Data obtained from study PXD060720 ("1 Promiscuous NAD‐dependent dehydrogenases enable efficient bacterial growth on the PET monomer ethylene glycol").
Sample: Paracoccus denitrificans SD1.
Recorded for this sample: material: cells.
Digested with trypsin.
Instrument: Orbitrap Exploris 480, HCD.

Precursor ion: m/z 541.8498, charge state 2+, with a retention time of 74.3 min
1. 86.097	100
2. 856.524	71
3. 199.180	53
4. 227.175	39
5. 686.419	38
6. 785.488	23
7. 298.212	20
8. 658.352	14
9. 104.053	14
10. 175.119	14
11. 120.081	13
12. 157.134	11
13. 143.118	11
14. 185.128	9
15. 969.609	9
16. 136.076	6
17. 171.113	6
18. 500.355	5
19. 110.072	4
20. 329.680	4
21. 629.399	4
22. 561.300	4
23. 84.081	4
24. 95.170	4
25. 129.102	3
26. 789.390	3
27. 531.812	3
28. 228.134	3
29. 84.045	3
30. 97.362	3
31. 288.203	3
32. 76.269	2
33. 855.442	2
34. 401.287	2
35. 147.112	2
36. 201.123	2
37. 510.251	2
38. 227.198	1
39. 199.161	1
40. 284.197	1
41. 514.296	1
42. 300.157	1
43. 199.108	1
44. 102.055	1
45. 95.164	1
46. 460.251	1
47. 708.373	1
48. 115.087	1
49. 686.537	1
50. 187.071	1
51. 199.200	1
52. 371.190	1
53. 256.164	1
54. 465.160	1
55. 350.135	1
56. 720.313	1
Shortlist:
1. ILAVGEVLIR | 99%
Formula: C50H91N13O13; Error: -0.8 ppm; Explained intensity: 80%; Backbone bonds with an ion: 9 of 9; Protein: Thioesterase domain-containing protein (Pden_2968, A1B6A8); Protein's organism: Paracoccus denitrificans; Precursor neutral mass: 1081.685 Da
Peak annotations: 84.05 imm(E-H2O), 86.10 imm(L/I), 102.06 imm(E), 143.12 int AV-CO, 157.13 int LA-CO, 171.11 int AV, 175.12 y1, 185.13 int LA, 187.07 int GE, 199.18 a2, 227.18 b2, 228.13 int AVG, 284.20 int LAV, 288.20 y2, 298.21 b3, 401.29 y3, 500.36 y4, 629.40 y5, 686.42 y6, 785.49 y7, 856.52 y8, 969.61 y9